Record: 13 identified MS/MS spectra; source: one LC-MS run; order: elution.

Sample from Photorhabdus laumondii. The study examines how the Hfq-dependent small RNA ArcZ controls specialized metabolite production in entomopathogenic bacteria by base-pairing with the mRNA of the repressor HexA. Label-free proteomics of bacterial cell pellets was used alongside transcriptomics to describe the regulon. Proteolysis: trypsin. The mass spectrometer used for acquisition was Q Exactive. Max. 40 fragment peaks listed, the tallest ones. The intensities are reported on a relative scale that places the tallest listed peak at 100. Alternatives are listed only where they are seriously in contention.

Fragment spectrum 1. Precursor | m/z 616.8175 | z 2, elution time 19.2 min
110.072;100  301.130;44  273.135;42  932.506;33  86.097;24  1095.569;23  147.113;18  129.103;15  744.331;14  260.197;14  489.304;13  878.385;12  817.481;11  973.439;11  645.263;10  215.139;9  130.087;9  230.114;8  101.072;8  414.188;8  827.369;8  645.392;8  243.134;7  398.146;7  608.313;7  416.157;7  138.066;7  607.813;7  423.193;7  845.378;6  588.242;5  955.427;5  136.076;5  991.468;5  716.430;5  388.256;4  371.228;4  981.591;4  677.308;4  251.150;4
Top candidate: HYDTAGVTQLK
Confidence: secure, 99%
Competing matches: -
Chemical formula: C54H85N15O18
Intensity explained: 91%
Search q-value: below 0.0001
Protein match: RHS repeat protein (GPY51_03415, A0A6L9JGI5)
Residues: 171-181
Peak annotations:
147.113 y1+
260.197 y2+
388.256 y3+
489.304 y4+
645.392 y6+
716.430 y7+
817.481 y8+
932.506 y9+
1095.569 y10+
301.130 b2+
416.157 b3+
588.242 b5+
645.263 b6+
744.331 b7+
845.378 b8+
423.193 b8++
973.439 b9+
129.103 y1-H2O+
130.087 y1-NH3+
371.228 y3-NH3+
398.146 b3-H2O+
827.369 b8-H2O+
414.188 b8-H2O++
955.427 b9-H2O+
273.135 a2+
607.813 precursor-H2O++
230.114 internal TQ
86.097 immonium L/I
101.072 immonium Q
110.072 immonium H
136.076 immonium Y
608.313 precursor-H2O++ 13C

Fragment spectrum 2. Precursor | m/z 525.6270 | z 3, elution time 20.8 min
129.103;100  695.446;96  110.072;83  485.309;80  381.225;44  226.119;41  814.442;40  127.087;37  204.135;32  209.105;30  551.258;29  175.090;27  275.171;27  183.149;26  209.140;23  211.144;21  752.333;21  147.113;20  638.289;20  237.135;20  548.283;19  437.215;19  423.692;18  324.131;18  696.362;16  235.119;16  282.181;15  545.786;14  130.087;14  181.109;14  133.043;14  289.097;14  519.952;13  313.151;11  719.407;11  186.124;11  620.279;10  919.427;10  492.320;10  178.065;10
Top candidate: HADLNSNKPLPLAGK
Confidence: secure, 99%
Competing matches: -
Chemical formula: C69H115N21O21
Intensity explained: 67%
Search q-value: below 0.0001
Protein match: Molybdopterin molybdenumtransferase (moeA, A0A6L9JDX2)
Residues: 67-81
Peak annotations:
147.113 y1+
204.135 y2+
275.171 y3+
485.309 y5+
695.446 y7+
719.407 y14++
209.105 b2+
324.131 b3+
437.215 b4+
551.258 b5+
638.289 b6+
752.333 b7+
545.786 b10++
129.103 y1-H2O+
130.087 y1-NH3+
186.124 y2-H2O+
620.279 b6-H2O+
181.109 a2+
519.952 precursor-NH3+++
183.149 internal PL-CO
211.144 internal PL
282.181 internal PLA
492.320 internal PLPLA
110.072 immonium H

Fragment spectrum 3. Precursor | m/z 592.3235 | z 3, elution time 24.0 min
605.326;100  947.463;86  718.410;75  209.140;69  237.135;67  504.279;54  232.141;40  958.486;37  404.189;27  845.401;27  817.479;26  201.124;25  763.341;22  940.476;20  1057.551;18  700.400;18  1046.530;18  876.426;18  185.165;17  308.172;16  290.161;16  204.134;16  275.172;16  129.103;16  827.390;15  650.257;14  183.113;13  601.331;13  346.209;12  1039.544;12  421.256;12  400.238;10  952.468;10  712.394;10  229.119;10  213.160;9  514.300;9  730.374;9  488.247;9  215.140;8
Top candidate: EVESKSAGGIVLTGTAAGK
Confidence: secure, 99%
Competing matches: -
Chemical formula: C75H131N21O28
Intensity explained: 53%
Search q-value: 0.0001
Protein match: Co-chaperonin GroES (groES, Q7MAZ6)
Residues: 16-34
Peak annotations:
204.134 y2+
275.172 y3+
346.209 y4+
504.279 y6+
605.326 y7+
718.410 y8+
817.479 y9+
229.119 b2+
845.401 b9+
958.486 b10+
1057.551 b11+
129.103 y1-H2O+
700.400 y8-H2O+
400.238 y9-H2O++
827.390 b9-H2O+
940.476 b10-H2O+
1039.544 b11-H2O+
201.124 a2+
185.165 internal IV-CO
213.160 internal IV
215.140 internal LT

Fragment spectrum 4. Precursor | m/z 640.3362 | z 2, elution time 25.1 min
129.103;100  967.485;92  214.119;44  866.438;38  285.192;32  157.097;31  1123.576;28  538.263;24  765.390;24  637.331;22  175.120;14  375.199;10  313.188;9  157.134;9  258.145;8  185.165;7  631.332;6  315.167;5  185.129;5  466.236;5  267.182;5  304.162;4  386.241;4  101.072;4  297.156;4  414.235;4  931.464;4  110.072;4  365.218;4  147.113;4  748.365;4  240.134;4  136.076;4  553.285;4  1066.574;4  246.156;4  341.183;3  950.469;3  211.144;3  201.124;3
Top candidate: GVGVTTQVYAER
Confidence: secure, 99%
Competing matches: -
Chemical formula: C55H90N16O19
Intensity explained: 87%
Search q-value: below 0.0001
Protein match: 4-aminobutyrate--2-oxoglutarate transaminase (GPY51_03980, A0A6L9JJV2)
Residues: 17-28
Peak annotations:
175.120 y1+
304.162 y2+
375.199 y3+
538.263 y4+
637.331 y5+
765.390 y6+
866.438 y7+
967.485 y8+
1123.576 y10+
157.097 b2+
214.119 b3+
313.188 b4+
414.235 b5+
748.365 y6-NH3+
553.285 y10-H2O++
129.103 a2+
285.192 a4+
386.241 a5+
631.332 precursor-H2O++
201.124 internal VT
240.134 internal GVT-H2O
258.145 internal GVT
101.072 immonium Q
136.076 immonium Y

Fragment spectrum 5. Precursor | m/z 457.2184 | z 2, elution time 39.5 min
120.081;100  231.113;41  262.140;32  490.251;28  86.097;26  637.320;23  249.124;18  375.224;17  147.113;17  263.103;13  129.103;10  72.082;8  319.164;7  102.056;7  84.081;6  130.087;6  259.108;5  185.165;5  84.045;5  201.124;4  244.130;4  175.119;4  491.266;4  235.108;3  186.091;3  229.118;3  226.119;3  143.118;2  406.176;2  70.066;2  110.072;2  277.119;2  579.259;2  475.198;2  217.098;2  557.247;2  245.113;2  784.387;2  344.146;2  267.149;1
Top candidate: EFFDIDK
Confidence: secure, 99%
Competing matches: -
Chemical formula: C43H60N8O14
Intensity explained: 81%
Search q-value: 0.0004
Protein match: Phospholipase (GPY51_04505, A0A6L9JGH1)
Residues: 251-257
Peak annotations:
147.113 y1+
262.140 y2+
375.224 y3+
490.251 y4+
637.320 y5+
319.164 y5++
784.387 y6+
277.119 b2+
129.103 y1-H2O+
130.087 y1-NH3+
244.130 y2-H2O+
245.113 y2-NH3+
259.108 b2-H2O+
406.176 b3-H2O+
102.056 a1+
249.124 a2+
201.124 internal DI-CO
229.118 internal DI
235.108 internal FD-CO
263.103 internal FD
344.146 internal DID
84.045 immonium E-H2O
84.081 immonium K-NH3
86.097 immonium L/I
120.081 immonium F

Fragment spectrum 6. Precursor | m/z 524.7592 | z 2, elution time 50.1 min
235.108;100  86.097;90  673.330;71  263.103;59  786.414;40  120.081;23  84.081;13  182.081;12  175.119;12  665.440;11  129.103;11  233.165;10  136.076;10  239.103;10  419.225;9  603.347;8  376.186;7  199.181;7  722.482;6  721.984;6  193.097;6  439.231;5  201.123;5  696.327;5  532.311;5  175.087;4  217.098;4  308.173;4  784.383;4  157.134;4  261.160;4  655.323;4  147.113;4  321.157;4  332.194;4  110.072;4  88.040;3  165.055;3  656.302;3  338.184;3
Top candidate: DFLFSTYR
Confidence: secure, 99%
Competing matches: -
Chemical formula: C50H69N11O14
Intensity explained: 75%
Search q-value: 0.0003
Protein match: Insecticidal toxin complex protein TccB (GPY51_13265, A0A6L9JTC1)
Residues: 387-394
Peak annotations:
175.119 y1+
338.184 y2+
439.231 y3+
673.330 y5+
786.414 y6+
263.103 b2+
376.186 b3+
321.157 y2-NH3+
655.323 y5-H2O+
656.302 y5-NH3+
88.040 a1+
235.108 a2+
233.165 internal FL-CO
261.160 internal FL
86.097 immonium L/I
120.081 immonium F
136.076 immonium Y

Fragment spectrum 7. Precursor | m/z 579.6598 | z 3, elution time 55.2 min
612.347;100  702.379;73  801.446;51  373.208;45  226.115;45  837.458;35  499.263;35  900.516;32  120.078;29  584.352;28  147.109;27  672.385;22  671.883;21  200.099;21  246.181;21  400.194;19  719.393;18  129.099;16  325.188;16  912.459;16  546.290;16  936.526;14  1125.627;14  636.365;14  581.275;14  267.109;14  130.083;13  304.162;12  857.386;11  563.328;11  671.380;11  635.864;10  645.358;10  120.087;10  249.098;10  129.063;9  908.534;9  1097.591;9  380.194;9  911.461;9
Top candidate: RAGDVIPQVVGVLEER
Confidence: secure, 99%
Competing matches: -
Chemical formula: C75H129N23O24
Intensity explained: 58%
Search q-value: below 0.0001
Protein match: DNA ligase (ligA, Q7MBH2)
Residues: 379-394
Peak annotations:
304.162 y2+
546.290 y4+
645.358 y5+
702.379 y6+
801.446 y7+
900.516 y8+
1125.627 y10+
400.194 b4+
499.263 b5+
612.347 b6+
837.458 b8+
936.526 b9+
584.352 a6+
908.534 a9+
129.063 internal AG
226.115 internal PQ
325.188 internal PQV

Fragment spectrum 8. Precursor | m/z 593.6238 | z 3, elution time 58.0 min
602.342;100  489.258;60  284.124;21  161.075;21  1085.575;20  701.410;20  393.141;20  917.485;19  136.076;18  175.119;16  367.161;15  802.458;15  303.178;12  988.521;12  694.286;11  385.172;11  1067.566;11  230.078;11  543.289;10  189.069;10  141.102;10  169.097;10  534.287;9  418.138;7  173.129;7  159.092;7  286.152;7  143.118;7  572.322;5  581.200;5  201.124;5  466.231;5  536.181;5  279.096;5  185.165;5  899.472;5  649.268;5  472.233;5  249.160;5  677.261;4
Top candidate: GMNDYLPADTVIWQR
Confidence: secure, 99%
Competing matches: -
Chemical formula: C79H119N21O24S
Intensity explained: 91%
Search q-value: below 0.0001
Protein match: Histidine--tRNA ligase (hisS, Q7N705)
Residues: 10-24
Peak annotations:
175.119 y1+
303.178 y2+
489.258 y3+
602.342 y4+
701.410 y5+
802.458 y6+
917.485 y7+
988.521 y8+
1085.575 y9+
543.289 y9++
189.069 b2+
418.138 b4+
581.200 b5+
694.286 b6+
286.152 y2-NH3+
472.233 y3-NH3+
899.472 y7-H2O+
1067.566 y9-H2O+
534.287 y9-H2O++
677.261 b6-NH3+
161.075 a2+
141.102 internal PA-CO
169.097 internal PA
173.129 internal TV-CO
201.124 internal TV
230.078 internal ND
279.096 internal DY
284.124 internal PAD
385.172 internal PADT
393.141 internal NDY
136.076 immonium Y
159.092 immonium W

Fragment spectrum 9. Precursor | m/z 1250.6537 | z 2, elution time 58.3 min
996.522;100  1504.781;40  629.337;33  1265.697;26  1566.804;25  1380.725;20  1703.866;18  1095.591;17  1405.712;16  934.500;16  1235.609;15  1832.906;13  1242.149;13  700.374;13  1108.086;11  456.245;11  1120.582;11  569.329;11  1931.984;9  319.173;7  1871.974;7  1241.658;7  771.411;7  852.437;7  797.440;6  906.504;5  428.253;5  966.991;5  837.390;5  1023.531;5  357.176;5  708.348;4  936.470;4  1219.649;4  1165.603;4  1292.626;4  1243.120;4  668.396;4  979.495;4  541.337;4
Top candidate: VADGLIVEHWDGLVPQAAPNVSGR
Confidence: secure, 99%
Competing matches: -
Chemical formula: C111H174N32O34
Intensity explained: 93%
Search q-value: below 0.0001
Protein match: Polyketide cyclase (GPY51_03975, A0A6L9JJG7)
Residues: 95-118
Peak annotations:
319.173 y3+
629.337 y6+
700.374 y7+
771.411 y8+
996.522 y10+
1095.591 y11+
1265.697 y13+
1380.725 y14+
1566.804 y15+
1703.866 y16+
852.437 y16++
1832.906 y17+
1931.984 y18+
1108.086 y21++
1165.603 y22++
456.245 b5+
569.329 b6+
668.396 b7+
797.440 b8+
934.500 b9+
1120.582 b10+
1235.609 b11+
1292.626 b12+
1405.712 b13+
1504.781 b14+
1871.974 b18+
979.495 y10-NH3+
428.253 a5+
541.337 a6+
906.504 a9+
1242.149 precursor-NH3++
357.176 internal ADGL

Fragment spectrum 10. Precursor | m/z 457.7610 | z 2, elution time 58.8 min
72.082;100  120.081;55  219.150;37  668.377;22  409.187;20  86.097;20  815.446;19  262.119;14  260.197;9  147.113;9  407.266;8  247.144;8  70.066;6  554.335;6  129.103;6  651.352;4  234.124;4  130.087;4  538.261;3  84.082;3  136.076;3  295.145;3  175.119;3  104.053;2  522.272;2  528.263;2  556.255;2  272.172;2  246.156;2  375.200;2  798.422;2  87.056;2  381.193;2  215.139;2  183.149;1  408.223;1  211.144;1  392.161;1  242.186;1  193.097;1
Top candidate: VFNFFLK
Confidence: secure, 99%
Competing matches: -
Chemical formula: C48H67N9O9
Intensity explained: 92%
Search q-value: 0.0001
Protein match: D-2-hydroxyglutarate dehydrogenase (GPY51_01965, A0A6L9JFB9)
Residues: 729-735
Peak annotations:
147.113 y1+
260.197 y2+
407.266 y3+
554.335 y4+
668.377 y5+
815.446 y6+
408.223 y6++
247.144 b2+
129.103 y1-H2O+
130.087 y1-NH3+
242.186 y2-H2O+
651.352 y5-NH3+
798.422 y6-NH3+
219.150 a2+
234.124 internal FN-CO
262.119 internal FN
295.145 internal FF
409.187 internal FNF
522.272 internal NFFL
556.255 internal FNFF
72.082 immonium V
84.082 immonium K-NH3
86.097 immonium L/I
87.056 immonium N
120.081 immonium F

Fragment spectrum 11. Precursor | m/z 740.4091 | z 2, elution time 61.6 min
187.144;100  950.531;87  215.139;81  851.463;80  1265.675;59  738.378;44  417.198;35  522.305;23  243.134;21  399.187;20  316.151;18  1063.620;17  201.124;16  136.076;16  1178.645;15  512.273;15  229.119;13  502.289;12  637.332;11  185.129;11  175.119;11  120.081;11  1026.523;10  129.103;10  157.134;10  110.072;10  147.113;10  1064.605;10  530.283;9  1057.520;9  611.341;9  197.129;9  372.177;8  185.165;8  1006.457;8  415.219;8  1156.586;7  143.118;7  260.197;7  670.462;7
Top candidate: TLSDIVITDVTFR
Confidence: secure, 99%
Competing matches: -
Chemical formula: C66H110N16O22
Intensity explained: 81%
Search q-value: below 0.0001
Protein match: dTTP/UTP pyrophosphatase (plu4068, Q7N035)
Residues: 115-127
Peak annotations:
175.119 y1+
522.305 y4+
637.332 y5+
738.378 y6+
851.463 y7+
950.531 y8+
1063.620 y9+
1178.645 y10+
1265.675 y11+
215.139 b2+
417.198 b4+
530.283 b5+
197.129 b2-H2O+
399.187 b4-H2O+
512.273 b5-H2O+
611.341 b6-H2O+
187.144 a2+
502.289 a5+
201.124 internal LS
229.119 internal DI
316.151 internal LSD
415.219 internal SDIV
120.081 immonium F

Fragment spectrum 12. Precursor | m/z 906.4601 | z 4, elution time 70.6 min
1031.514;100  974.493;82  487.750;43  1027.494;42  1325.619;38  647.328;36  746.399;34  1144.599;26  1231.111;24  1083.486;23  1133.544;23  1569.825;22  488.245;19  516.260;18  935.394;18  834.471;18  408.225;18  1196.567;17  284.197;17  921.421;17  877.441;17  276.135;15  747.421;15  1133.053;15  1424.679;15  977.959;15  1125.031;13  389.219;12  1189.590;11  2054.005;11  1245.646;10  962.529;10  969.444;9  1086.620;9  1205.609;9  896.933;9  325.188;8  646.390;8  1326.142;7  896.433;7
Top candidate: VLAAGADVVHFDVMDNHYVPNLTIGPMVC(+57.02)QALR
Confidence: probable, 90%
Competing matches: -
Chemical formula: C160H252N44O46S3
Intensity explained: 69%
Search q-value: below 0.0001
Protein match: Ribulose-phosphate 3-epimerase (rpe, A0A6L9JNH3)
Residues: 25-57
Peak annotations:
647.328 y5+
746.399 y6+
877.441 y7+
974.493 y8+
487.750 y8++
1031.514 y9+
516.260 y9++
1144.599 y10+
1245.646 y11+
1569.825 y14+
284.197 b3+
896.433 b17++
977.959 b18++
1027.494 b19++
1133.053 b21++
1189.590 b22++
1205.609 y21-H2O++
969.444 b18-NH3++
1231.111 b23-H2O++
325.188 internal PNL
488.245 y8++ 13C
896.933 b17++ 13C
1133.544 b21++ 13C

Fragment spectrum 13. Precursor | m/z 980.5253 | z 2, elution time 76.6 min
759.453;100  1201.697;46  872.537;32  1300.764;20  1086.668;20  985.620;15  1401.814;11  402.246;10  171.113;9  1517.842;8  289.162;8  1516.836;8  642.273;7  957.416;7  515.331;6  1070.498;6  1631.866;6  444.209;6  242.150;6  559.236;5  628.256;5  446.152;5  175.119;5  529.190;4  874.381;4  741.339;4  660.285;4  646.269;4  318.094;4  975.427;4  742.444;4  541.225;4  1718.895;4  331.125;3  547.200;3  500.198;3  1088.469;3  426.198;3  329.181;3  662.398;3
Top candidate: IGASDDTVDTLLPFLLNR
Confidence: secure, 99%
Competing matches: -
Chemical formula: C87H142N22O29
Intensity explained: 92%
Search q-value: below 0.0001
Protein match: Transcriptional regulator LrhA (lrhA, A0A6L9JNX2)
Residues: 103-120
Peak annotations:
175.119 y1+
289.162 y2+
402.246 y3+
515.331 y4+
662.398 y5+
759.453 y6+
872.537 y7+
985.620 y8+
1086.668 y9+
1201.697 y10+
1300.764 y11+
1401.814 y12+
1516.836 y13+
1631.866 y14+
1718.895 y15+
171.113 b2+
242.150 b3+
329.181 b4+
444.209 b5+
559.236 b6+
660.285 b7+
874.381 b9+
975.427 b10+
426.198 b5-H2O+
541.225 b6-H2O+
642.273 b7-H2O+
741.339 b8-H2O+
957.416 b10-H2O+
1070.498 b11-H2O+
318.094 internal SDD
331.125 internal GASD
1517.842 y13+ 13C